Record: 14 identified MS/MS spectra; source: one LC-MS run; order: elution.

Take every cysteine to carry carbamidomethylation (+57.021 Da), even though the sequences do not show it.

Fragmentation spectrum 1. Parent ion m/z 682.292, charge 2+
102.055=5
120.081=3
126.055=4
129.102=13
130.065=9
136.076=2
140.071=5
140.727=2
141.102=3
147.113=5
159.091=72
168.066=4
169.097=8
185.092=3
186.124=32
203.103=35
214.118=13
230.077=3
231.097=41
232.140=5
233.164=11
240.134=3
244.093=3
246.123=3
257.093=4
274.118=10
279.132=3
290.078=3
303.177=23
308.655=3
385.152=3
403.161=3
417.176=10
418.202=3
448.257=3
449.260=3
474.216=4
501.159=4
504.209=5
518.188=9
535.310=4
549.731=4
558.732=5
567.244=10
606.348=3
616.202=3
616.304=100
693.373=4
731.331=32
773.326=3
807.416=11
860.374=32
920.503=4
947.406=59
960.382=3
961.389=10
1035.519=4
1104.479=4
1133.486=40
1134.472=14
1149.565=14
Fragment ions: 232.140 [y2 +GR], 303.177 [y3 +A], 418.202 [y4 +D], 616.304 [y6 +PT], 308.655 [y6++], 731.331 [y7 +D], 860.374 [y8 +E], 947.406 [y9 +S], 1133.486 [y10 +W], 567.244 [y10++], 231.097 [b2 +TE], 417.176 [b3 +W], 504.209 [b4 +S], 558.732 [y10-NH3++], 203.103 [a2], 244.093 [int(DAG)], 246.123 [int(WS-CO)], 274.118 [int(WS)], 385.152 [int(EWS-H2O)], 403.161 [int(EWS)], 518.188 [int(WSED)], 102.055 [imm. E], 159.091 [imm. W]
Interpretation: TEWSEDPTDAGR
Estimated confidence: 99%
Monoisotopic mass: 1362.5688 Da | Backbone bonds with an ion: 8 of 11 | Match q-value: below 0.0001 | Source protein: Serine protease K12H4.7 (NEZAVI_LOCUS5398, A0A9P0ECV1)

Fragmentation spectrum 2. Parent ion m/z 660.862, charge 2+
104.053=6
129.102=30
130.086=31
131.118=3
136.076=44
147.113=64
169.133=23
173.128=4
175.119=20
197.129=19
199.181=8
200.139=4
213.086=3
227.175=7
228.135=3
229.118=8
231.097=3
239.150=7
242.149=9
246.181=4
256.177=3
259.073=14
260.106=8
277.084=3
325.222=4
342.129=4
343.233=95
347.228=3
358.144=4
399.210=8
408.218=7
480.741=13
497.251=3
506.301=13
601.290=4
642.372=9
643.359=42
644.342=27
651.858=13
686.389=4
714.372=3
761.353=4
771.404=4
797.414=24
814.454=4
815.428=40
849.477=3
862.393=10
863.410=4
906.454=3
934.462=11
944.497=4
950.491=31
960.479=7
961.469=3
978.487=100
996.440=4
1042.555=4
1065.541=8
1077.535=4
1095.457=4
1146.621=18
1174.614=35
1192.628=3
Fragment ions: 147.113 [y1 +K], 246.181 [y2 +V], 343.233 [y3 +P], 506.301 [y4 +Y], 849.477 [y7 +ELT], 1065.541 [y9 +SE], 256.177 [b2 +VR], 601.290 [b5 +SEE], 714.372 [b6 +L], 815.428 [b7 +T], 408.218 [b7++], 978.487 [b8 +Y], 1174.614 [b10 +PV], 129.102 [y1-H2O], 130.086 [y1-NH3], 325.222 [y3-H2O], 239.150 [b2-NH3], 797.414 [b7-H2O], 399.210 [b7-H2O++], 960.479 [b8-H2O], 961.469 [b8-NH3], 480.741 [b8-H2O++], 950.491 [a8], 1146.621 [a10], 651.858 [precursor-H2O++], 169.133 [int(PV-CO)], 197.129 [int(PV)], 136.076 [imm. Y]
Interpretation: VRSEELTYPVK
Estimated confidence: 99%
Monoisotopic mass: 1319.7085 Da | Backbone bonds with an ion: 8 of 10 | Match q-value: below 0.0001 | Source protein: Neuropeptide (NEZAVI_LOCUS12222, A0A9P0HKX8)

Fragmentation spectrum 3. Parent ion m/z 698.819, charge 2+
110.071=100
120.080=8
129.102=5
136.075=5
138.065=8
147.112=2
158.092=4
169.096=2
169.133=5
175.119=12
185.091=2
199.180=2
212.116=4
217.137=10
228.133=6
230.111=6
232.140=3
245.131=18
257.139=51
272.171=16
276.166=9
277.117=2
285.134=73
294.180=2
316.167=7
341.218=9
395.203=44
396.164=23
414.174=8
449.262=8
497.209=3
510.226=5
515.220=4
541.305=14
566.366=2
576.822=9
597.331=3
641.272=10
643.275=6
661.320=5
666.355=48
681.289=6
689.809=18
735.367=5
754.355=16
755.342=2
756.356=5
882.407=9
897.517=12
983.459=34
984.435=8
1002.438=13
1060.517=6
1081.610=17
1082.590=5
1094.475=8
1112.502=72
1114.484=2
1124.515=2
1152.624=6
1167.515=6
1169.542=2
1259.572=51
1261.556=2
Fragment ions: 175.119 [y1 +R], 232.140 [y2 +G], 395.203 [y3 +Y], 510.226 [y4 +D], 641.272 [y5 +M], 754.355 [y6 +L], 882.407 [y7 +Q], 983.459 [y8 +T], 1112.502 [y9 +E], 1259.572 [y10 +F], 285.134 [b2 +HF], 414.174 [b3 +E], 515.220 [b4 +T], 643.275 [b5 +Q], 756.356 [b6 +L], 1002.438 [b8 +MD], 158.092 [y1-NH3], 1094.475 [y9-H2O], 396.164 [b3-H2O], 497.209 [b4-H2O], 984.435 [b8-H2O], 257.139 [a2], 689.809 [precursor-H2O++], 217.137 [int(LM-CO)], 230.111 [int(TQ)], 245.131 [int(LM)], 277.117 [int(FE)], 110.071 [imm. H], 120.080 [imm. F], 136.075 [imm. Y]
Interpretation: HFETQLMDYGR
Estimated confidence: 99%
Monoisotopic mass: 1395.6241 Da | Backbone bonds with an ion: 10 of 10 | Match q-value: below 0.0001 | Source protein: Phosphatidylinositol-3-phosphatase SAC1 (NEZAVI_LOCUS3756, A0A9P0EAR4)

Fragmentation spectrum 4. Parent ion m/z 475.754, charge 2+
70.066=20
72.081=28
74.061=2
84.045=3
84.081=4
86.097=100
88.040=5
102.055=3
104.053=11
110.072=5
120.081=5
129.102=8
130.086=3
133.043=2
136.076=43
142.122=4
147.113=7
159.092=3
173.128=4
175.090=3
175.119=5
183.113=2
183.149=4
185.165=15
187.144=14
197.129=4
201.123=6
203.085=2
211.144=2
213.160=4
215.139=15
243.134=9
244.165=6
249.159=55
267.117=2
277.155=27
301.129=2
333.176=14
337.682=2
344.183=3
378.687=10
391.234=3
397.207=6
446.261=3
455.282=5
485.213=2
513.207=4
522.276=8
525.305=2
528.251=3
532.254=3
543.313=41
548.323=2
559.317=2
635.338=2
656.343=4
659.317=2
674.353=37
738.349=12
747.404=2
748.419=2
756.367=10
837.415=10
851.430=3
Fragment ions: 147.113 [y1 +K], 333.176 [y3 +GE], 446.261 [y4 +I], 543.313 [y5 +P], 674.353 [y6 +M], 337.682 [y6++], 837.415 [y7 +Y], 277.155 [b2 +LY], 129.102 [y1-H2O], 130.086 [y1-NH3], 525.305 [y5-H2O], 656.343 [y6-H2O], 249.159 [a2], 183.149 [int(PI-CO)], 211.144 [int(PI)], 397.207 [int(PIGE)], 70.066 [imm. P], 84.045 [imm. E-H2O], 84.081 [imm. K-NH3], 86.097 [imm. L/I], 102.055 [imm. E], 104.053 [imm. M], 136.076 [imm. Y]
Interpretation: LYMPIGEK
Estimated confidence: 99%
Monoisotopic mass: 949.4943 Da | Backbone bonds with an ion: 6 of 7 | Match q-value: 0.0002 | Source protein: Winged helix-turn-helix domain-containing protein (NEZAVI_LOCUS12064, A0A9P0HJ01)

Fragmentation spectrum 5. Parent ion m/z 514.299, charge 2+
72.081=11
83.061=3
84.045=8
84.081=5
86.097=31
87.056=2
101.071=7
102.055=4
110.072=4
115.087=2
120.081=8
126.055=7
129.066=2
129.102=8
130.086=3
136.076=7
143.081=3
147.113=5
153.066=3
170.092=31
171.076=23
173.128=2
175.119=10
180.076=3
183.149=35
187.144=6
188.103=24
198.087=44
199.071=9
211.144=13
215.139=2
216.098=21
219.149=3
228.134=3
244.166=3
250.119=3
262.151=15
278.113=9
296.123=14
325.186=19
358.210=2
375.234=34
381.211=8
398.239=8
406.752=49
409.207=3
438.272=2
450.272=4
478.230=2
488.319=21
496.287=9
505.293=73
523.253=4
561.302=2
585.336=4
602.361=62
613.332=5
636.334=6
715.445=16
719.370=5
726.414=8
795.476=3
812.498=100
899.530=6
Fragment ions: 175.119 [y1 +R], 262.151 [y2 +S], 375.234 [y3 +L], 488.319 [y4 +I], 602.361 [y5 +N], 715.445 [y6 +I], 812.498 [y7 +P], 406.752 [y7++], 899.530 [y8 +S], 450.272 [y8++], 216.098 [b2 +QS], 358.210 [y3-NH3], 585.336 [y5-NH3], 795.476 [y7-NH3], 398.239 [y7-NH3++], 198.087 [b2-H2O], 199.071 [b2-NH3], 296.123 [b3-NH3], 409.207 [b4-NH3], 523.253 [b5-NH3], 636.334 [b6-NH3], 101.071 [a1], 188.103 [a2], 505.293 [precursor-H2O++], 183.149 [int(PI-CO)], 211.144 [int(PI)], 228.134 [int(IN)], 325.186 [int(PIN)], 438.272 [int(PINI)], 84.045 [imm. Q-NH3], 86.097 [imm. L/I], 87.056 [imm. N]
Interpretation: QSPINILSR
Estimated confidence: 99%
Monoisotopic mass: 1026.5822 Da | Backbone bonds with an ion: 8 of 8 | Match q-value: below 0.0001 | Source protein: Carbonic anhydrase (NEZAVI_LOCUS622, A0A9P0E6A7)

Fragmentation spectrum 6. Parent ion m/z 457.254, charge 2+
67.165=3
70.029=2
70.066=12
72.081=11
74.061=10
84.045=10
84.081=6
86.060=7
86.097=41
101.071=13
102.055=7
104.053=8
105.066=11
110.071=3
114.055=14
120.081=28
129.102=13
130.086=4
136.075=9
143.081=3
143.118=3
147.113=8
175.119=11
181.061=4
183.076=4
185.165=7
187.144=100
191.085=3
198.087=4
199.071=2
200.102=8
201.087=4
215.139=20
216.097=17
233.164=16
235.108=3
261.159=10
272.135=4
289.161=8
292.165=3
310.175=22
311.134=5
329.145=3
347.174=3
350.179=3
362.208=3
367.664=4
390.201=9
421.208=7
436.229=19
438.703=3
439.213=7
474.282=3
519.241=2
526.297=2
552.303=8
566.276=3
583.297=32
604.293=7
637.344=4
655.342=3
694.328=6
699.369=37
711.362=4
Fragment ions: 147.113 [y1 +K], 310.175 [y2 +Y], 439.213 [y3 +E], 552.303 [y4 +L], 699.369 [y5 +F], 215.139 [b2 +TL], 362.208 [b3 +F], 129.102 [y1-H2O], 130.086 [y1-NH3], 292.165 [y2-H2O], 421.208 [y3-H2O], 74.061 [a1], 187.144 [a2], 233.164 [int(LF-CO)], 261.159 [int(LF)], 390.201 [int(FLE)], 84.045 [imm. E-H2O], 84.081 [imm. K-NH3], 86.097 [imm. L/I], 102.055 [imm. E], 120.081 [imm. F], 136.075 [imm. Y]
Interpretation: TLFLEYK
Estimated confidence: 99%
Monoisotopic mass: 912.4957 Da | Backbone bonds with an ion: 5 of 6 | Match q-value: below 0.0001 | Source protein: carnitine O-palmitoyltransferase (NEZAVI_LOCUS5582, A0A9P0EF09)

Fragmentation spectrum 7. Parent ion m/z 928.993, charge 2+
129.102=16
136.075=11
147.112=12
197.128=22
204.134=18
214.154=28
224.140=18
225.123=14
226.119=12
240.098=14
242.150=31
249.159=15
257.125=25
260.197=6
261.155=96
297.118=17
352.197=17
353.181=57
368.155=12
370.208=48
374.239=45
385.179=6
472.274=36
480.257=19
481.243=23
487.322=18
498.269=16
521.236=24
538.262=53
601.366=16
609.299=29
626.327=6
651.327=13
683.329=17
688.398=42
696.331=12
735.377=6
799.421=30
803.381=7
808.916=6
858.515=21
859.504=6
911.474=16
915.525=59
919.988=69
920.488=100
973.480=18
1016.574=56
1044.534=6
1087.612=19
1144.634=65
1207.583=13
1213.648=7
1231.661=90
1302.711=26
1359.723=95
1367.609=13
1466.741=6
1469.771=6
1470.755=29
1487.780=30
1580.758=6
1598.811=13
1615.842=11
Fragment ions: 147.112 [y1 +K], 204.134 [y2 +G], 261.155 [y3 +G], 374.239 [y4 +L], 487.322 [y5 +L], 601.366 [y6 +N], 688.398 [y7 +S], 915.525 [y10 +GGL], 1016.574 [y11 +T], 1087.612 [y12 +A], 1144.634 [y13 +G], 1231.661 [y14 +S], 1302.711 [y15 +A], 1359.723 [y16 +G], 1487.780 [y17 +Q], 1615.842 [y18 +Q], 242.150 [b2 +QL], 370.208 [b3 +Q], 498.269 [b4 +Q], 626.327 [b6 +GA], 129.102 [y1-H2O], 1213.648 [y14-H2O], 1469.771 [y17-H2O], 1470.755 [y17-NH3], 1598.811 [y18-NH3], 799.421 [y18-H2O++], 224.140 [b2-H2O], 225.123 [b2-NH3], 352.197 [b3-H2O], 353.181 [b3-NH3], 480.257 [b4-H2O], 481.243 [b4-NH3], 538.262 [b5-NH3], 609.299 [b6-NH3], 696.331 [b7-NH3], 214.154 [a2], 919.988 [precursor-H2O++], 920.488 [precursor-NH3++], 257.125 [int(QQ)]
Interpretation: QLQQGASGATGGLSNLLGGK
Estimated confidence: 99%
Monoisotopic mass: 1855.9752 Da | Backbone bonds with an ion: 16 of 19 | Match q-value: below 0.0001 | Source protein: Signal recognition particle 54 kDa protein (NEZAVI_LOCUS11415, A0A9P0HIP5)

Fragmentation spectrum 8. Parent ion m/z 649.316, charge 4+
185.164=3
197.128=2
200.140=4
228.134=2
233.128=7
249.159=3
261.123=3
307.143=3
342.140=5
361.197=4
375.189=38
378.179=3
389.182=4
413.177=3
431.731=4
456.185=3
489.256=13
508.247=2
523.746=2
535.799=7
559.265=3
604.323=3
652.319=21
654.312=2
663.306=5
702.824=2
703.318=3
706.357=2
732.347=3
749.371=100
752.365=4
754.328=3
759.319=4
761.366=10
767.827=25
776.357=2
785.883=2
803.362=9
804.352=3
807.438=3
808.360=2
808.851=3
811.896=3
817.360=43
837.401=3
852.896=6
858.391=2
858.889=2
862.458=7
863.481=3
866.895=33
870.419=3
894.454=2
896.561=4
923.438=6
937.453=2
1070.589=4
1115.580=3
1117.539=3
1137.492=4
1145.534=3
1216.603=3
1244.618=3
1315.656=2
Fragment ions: 361.197 [y2 +WR], 489.256 [y3 +Q], 652.319 [y4 +Y], 749.371 [y5 +P], 375.189 [y5++], 862.458 [y6 +L], 431.731 [y6++], 1137.492 [b12], 767.827 [b16++], 817.360 [b17++ +V], 866.895 [b18++ +V], 923.438 [b19++ +L], 732.347 [y5-NH3], 759.319 [b16-NH3++], 808.360 [b17-H2O++], 808.851 [b17-NH3++], 233.128 [int(PY-CO)], 261.123 [int(PY)], 389.182 [int(PYQ)]
Interpretation: GGDGMAGFAVHHPNGEVVLPYQWR
Estimated confidence: 90%
Monoisotopic mass: 2593.2285 Da | Backbone bonds with an ion: 8 of 23 | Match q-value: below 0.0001 | Source protein: GOLD domain-containing protein (NEZAVI_LOCUS7324, A0A9P0H8H1)

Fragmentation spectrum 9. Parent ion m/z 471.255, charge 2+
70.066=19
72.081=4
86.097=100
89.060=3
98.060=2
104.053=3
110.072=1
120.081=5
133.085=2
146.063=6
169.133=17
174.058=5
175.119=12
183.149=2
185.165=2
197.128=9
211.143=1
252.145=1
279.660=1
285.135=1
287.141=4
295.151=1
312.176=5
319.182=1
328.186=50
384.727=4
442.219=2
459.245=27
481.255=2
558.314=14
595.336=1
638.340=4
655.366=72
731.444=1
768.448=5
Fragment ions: 175.119 [y1 +R], 312.176 [y2 +H], 459.245 [y3 +F], 558.314 [y4 +V], 279.660 [y4++], 655.366 [y5 +P], 328.186 [y5++], 768.448 [y6 +L], 384.727 [y6++], 174.058 [b1 +(+42.01)-M], 287.141 [b2 +L], 295.151 [y2-NH3], 442.219 [y3-NH3], 638.340 [y5-NH3], 146.063 [a1], 169.133 [int(PV-CO)], 183.149 [int(LP-CO)], 197.128 [int(PV)], 211.143 [int(LP)], 285.135 [int(FH)], 481.255 [int(PVFH)], 70.066 [imm. P], 72.081 [imm. V], 86.097 [imm. L/I], 104.053 [imm. M], 110.072 [imm. H], 120.081 [imm. F]
Interpretation: (+42.01)-MLPVFHR
Estimated confidence: 99%
Monoisotopic mass: 940.4953 Da | Backbone bonds with an ion: 6 of 6 | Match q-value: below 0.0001 | Source protein: Cation efflux protein transmembrane domain-containing protein (NEZAVI_LOCUS3885, A0A9P0EAZ9)

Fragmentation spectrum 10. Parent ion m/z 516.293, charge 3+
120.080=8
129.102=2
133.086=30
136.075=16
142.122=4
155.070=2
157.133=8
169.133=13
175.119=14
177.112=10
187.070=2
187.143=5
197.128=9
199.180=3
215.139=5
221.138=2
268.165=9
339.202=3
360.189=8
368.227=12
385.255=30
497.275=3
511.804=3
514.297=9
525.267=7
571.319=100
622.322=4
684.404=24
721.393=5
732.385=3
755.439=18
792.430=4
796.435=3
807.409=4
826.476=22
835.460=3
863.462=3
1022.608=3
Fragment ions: 175.119 [y1 +R], 385.255 [y3 +PI], 514.297 [y4 +E], 571.319 [y5 +G], 684.404 [y6 +L], 755.439 [y7 +A], 826.476 [y8 +A], 1022.608 [y10 +PV], 511.804 [y10++], 215.139 [b2 +LT], 525.267 [b4 +YF], 622.322 [b5 +P], 721.393 [b6 +V], 792.430 [b7 +A], 863.462 [b8 +A], 368.227 [y3-NH3], 497.275 [y4-NH3], 197.128 [b2-H2O], 360.189 [b3-H2O], 187.143 [a2], 187.070 [int(GE)], 268.165 [int(PVA)], 339.202 [int(PVAA)], 120.080 [imm. F], 136.075 [imm. Y]
Interpretation: LTYFPVAALGEPIR
Estimated confidence: 99%
Monoisotopic mass: 1545.8555 Da | Backbone bonds with an ion: 10 of 13 | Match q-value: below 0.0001 | Source protein: glutathione transferase (NEZAVI_LOCUS15187, A0A9P0HT12)

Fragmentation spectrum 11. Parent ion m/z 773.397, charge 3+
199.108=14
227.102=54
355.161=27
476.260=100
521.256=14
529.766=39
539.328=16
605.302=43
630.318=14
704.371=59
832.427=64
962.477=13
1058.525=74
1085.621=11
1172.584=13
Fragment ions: 476.260 [y4], 605.302 [y5 +E], 704.371 [y6 +V], 832.427 [y7 +Q], 1058.525 [y9 +PE], 529.766 [y9++], 521.256 [y9-NH3++], 630.318 [b7-H2O], 199.108 [int(PE-CO)], 227.102 [int(PE)], 355.161 [int(PEQ)]
Interpretation: AGTGFLTLLNSANPEQVEPGFR
Estimated confidence: 90%
Monoisotopic mass: 2317.1703 Da | Backbone bonds with an ion: 5 of 21 | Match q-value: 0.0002 | Source protein: Bms1-type G domain-containing protein (NEZAVI_LOCUS3248, A0A9P0ECI3)

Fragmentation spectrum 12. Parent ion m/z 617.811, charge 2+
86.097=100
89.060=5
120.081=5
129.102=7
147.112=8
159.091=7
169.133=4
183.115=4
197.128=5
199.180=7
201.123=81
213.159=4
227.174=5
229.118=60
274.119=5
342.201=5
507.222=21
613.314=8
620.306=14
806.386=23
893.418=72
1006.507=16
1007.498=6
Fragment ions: 147.112 [y1 +K], 507.222 [y4 +NDM], 620.306 [y5 +I], 806.386 [y6 +W], 893.418 [y7 +S], 1006.507 [y8 +I], 229.118 [b2 +DL], 342.201 [b3 +I], 129.102 [y1-H2O], 201.123 [a2], 199.180 [int(LI-CO)], 227.174 [int(LI)], 274.119 [int(SW)], 86.097 [imm. L/I], 159.091 [imm. W]
Interpretation: DLISWINDMK
Estimated confidence: 99%
Monoisotopic mass: 1233.6064 Da | Backbone bonds with an ion: 6 of 9 | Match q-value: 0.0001 | Source protein: Spectrin alpha chain (NEZAVI_LOCUS11186, A0A9P0HHY6)

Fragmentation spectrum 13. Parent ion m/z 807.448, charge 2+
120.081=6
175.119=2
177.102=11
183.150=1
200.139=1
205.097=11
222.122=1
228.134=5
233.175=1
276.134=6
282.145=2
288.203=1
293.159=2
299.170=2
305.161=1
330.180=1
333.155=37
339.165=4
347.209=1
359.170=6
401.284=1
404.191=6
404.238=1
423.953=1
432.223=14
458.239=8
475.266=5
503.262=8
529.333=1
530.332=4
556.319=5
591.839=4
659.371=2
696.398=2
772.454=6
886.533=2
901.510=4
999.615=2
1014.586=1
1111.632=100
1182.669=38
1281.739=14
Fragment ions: 175.119 [y1 +R], 288.203 [y2 +L], 401.284 [y3 +I], 530.332 [y4 +E], 659.371 [y5 +E], 772.454 [y6 +L], 1014.586 [y8 +LE], 1111.632 [y9 +P], 556.319 [y9++], 1182.669 [y10 +A], 591.839 [y10++], 1281.739 [y11 +V], 205.097 [b2 +GF], 333.155 [b3 +Q], 432.223 [b4 +V], 503.262 [b5 +A], 696.398 [y12-H2O++], 177.102 [a2], 305.161 [a3], 475.266 [a5], 200.139 [int(QV-CO)], 228.134 [int(QV)], 276.134 [int(FQ)], 299.170 [int(QVA)], 120.081 [imm. F]
Interpretation: GFQVAPLELEEILR
Estimated confidence: 99%
Monoisotopic mass: 1612.8825 Da | Backbone bonds with an ion: 11 of 13 | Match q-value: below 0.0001 | Source protein: Luciferin 4-monooxygenase (NEZAVI_LOCUS3158, A0A9P0GYC3)

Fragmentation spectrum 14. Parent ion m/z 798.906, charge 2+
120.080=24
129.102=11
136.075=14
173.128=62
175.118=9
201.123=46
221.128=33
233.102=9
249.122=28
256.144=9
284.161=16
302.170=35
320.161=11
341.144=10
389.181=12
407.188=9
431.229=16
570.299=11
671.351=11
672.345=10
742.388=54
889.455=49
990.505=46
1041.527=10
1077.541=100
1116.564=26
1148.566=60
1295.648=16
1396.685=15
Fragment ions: 175.118 [y1 +R], 570.299 [y4 +FFT], 671.351 [y5 +T], 742.388 [y6 +A], 889.455 [y7 +F], 990.505 [y8 +T], 1077.541 [y9 +S], 1148.566 [y10 +A], 1295.648 [y11 +F], 1396.685 [y12 +T], 201.123 [b2 +SI], 302.170 [b3 +T], 284.161 [b3-H2O], 431.229 [b4-H2O], 173.128 [a2], 221.128 [int(TF-CO)], 249.122 [int(TF)], 320.161 [int(TFA)], 120.080 [imm. F]
Interpretation: SITFASTFATFFTR
Estimated confidence: 99%
Monoisotopic mass: 1595.7984 Da | Backbone bonds with an ion: 10 of 13 | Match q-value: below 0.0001 | Source protein: transketolase (NEZAVI_LOCUS4462, A0A9P0EC84)

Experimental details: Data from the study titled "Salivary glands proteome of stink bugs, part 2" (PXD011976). Sampled organism(s): Nezara viridula. Salivary glands from four mature females dissected, crushed and sonicated in extraction buffer; reduced, alkylated, cleaned up with a 2D Clean-Up Kit, digested in solution with trypsin; LC-MS/MS on Q Exactive Plus, positive ion mode. Experimental condition: material: salivary glands; sex and stage: mature female; extract: soluble protein extract, trypsin digest. Digestion enzyme: trypsin. Run on Q Exactive Plus.